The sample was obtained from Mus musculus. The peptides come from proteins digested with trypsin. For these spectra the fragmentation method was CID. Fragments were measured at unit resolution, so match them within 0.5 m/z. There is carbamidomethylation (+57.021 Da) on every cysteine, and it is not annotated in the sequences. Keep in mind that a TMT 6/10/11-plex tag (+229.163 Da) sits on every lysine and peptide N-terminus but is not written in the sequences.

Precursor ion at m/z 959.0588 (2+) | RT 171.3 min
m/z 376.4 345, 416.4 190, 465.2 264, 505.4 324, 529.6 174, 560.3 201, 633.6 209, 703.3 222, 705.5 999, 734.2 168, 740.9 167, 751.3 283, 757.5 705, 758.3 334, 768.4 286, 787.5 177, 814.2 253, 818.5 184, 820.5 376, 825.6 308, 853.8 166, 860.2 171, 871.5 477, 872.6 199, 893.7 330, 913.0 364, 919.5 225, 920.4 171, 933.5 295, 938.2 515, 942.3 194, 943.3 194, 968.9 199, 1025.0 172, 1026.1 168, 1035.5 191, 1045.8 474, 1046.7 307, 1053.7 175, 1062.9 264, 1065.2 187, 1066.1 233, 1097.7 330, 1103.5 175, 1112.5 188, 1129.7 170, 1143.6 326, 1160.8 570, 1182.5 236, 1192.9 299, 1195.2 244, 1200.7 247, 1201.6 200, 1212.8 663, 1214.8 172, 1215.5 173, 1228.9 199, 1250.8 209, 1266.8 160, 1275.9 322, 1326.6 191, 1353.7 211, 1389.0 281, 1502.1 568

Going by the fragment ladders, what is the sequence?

The neutral mass calculated from the precursor m/z 959.0588 and charge 2+ is 1916.103 Da.

y ladder as read from the C-terminus, with water plus a proton (19.018) as the base:
y1 376.4: +357.4 = K(+229.16)
y2 505.4: +129.0 = E
y4 705.5: +200.1 = perhaps A + E, or L/I + S, or T + V (order unknown)
y5 820.5: +115.0 = D
y6 933.5: +113.0 = L/I
y7 1046.7: +113.2 = L/I
y8 1160.8: +114.1 = N
y9 1275.9: +115.1 = D
y11 1502.1: +226.2 = perhaps E + P, or L/I + L/I (order unknown)
Step from the last y ion to MH+: 415.0 = W with the terminal +229.16

Stepping through the b ions from the N-terminus, beginning from a proton (1.007):
b1 416.4: +415.4 = W with the terminal +229.16
b? 757.5: +341.1 = a gap, not read here
b? 871.5: +114.0 = N
b? 1097.7: +226.2 = perhaps E + P, or L/I + L/I (order unknown)
b? 1212.8: +115.1 = D

These steps get as far as W(226.2 Da)DNLLD(200.1 Da)EK, leaving the gaps open. Each L may be isoleucine.

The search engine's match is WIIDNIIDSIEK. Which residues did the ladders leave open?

II weighs 226.168, for the gap of 226.2.
SI weighs 200.116, for the gap of 200.1.
Total: 1916.102 Da calculated, 1916.103 Da from the precursor.

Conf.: 0.99
Peaks accounted for: 705.5: y4, 757.5: b4, 1212.8: b8, 1160.8: y8, 1502.1: y11, 871.5: b5, 820.5: y5, 376.4: y1, 1097.7: b7, 505.4: y2, 1275.9: y9, 1046.7: y7, 933.5: y6, 872.6: b5 M+1, 416.4: b1